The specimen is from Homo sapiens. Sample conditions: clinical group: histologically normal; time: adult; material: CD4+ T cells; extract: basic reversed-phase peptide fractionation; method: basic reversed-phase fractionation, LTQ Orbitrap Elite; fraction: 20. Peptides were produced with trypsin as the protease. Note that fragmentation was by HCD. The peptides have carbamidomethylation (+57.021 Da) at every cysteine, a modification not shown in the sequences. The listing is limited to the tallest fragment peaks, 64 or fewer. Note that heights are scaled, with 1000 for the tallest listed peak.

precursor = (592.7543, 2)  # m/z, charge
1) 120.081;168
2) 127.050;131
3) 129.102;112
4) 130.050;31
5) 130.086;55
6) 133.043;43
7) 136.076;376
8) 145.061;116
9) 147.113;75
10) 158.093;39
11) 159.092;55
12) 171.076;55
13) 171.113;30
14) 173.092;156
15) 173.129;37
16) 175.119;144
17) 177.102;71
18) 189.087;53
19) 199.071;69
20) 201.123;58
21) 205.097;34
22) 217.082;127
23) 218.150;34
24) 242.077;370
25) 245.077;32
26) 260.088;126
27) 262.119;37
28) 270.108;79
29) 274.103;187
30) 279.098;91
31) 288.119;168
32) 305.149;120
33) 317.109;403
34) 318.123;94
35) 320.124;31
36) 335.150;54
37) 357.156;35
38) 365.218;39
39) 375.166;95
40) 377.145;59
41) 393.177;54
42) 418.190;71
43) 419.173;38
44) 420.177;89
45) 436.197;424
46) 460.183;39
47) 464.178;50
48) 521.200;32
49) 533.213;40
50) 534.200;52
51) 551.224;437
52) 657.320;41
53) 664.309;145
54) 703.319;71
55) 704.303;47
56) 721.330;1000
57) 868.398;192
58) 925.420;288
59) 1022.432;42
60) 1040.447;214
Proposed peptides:
1) [Carbamyl]-TDGFGIDTCR	0.99
Theoretical neutral mass: 1183.4928 Da | Matched intensity: 70% | Species: Homo sapiens
Fragment matches:
  120.081 immonium F
  133.043 immonium C(cam)
  145.061 b1
  158.093 y1-NH3
  171.113 int. GI
  175.119 y1
  177.102 int. GF-CO
  189.087 int. DT-CO
  199.071 int. DT-H2O
  205.097 int. GF
  217.082 int. DT
  242.077 b2-H2O
  260.088 b2
  262.119 int. GFG
  317.109 b3
  318.123 y2-NH3
  320.124 int. DGF
  335.150 y2
  377.145 int. DGFG
  418.190 y3-H2O
  419.173 y3-NH3
  436.197 y3
  464.178 b4
  521.200 b5
  533.213 y4-H2O
  534.200 y4-NH3
  551.224 y4
  664.309 y5
  703.319 y6-H2O
  704.303 y6-NH3
  721.330 y6
  868.398 y7
  925.420 y8
  1022.432 y9-H2O
  1040.447 y9